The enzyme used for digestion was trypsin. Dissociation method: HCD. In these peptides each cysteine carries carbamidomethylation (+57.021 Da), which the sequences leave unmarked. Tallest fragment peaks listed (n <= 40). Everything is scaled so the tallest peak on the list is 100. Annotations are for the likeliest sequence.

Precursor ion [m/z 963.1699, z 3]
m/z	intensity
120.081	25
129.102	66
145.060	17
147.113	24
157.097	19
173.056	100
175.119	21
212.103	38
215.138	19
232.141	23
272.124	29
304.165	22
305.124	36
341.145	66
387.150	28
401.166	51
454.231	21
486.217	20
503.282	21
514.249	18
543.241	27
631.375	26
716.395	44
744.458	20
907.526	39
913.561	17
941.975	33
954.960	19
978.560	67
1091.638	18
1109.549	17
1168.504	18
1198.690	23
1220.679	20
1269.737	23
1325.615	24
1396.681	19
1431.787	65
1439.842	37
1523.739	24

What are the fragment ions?
147.11 -> y1, 503.28 -> y4, 631.38 -> y5, 744.46 -> y6, 907.53 -> y7, 978.56 -> y8, 1091.64 -> y9, 1220.68 -> y10, 1431.79 -> y12, 716.40 -> y12^2+, 173.06 -> b1, 401.17 -> b3, 514.25 -> b4, 129.10 -> y1-H2O, 1109.55 -> b9-H2O, 1325.62 -> b11-H2O, 145.06 -> a1, 212.10 -> int PN, 341.15 -> int PNE, 454.23 -> int LPNE, 486.22 -> int LEEN

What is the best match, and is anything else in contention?
[+43.0058]-ELDLEENKLESLPNEIAYLKDLQK
Match confidence: 99%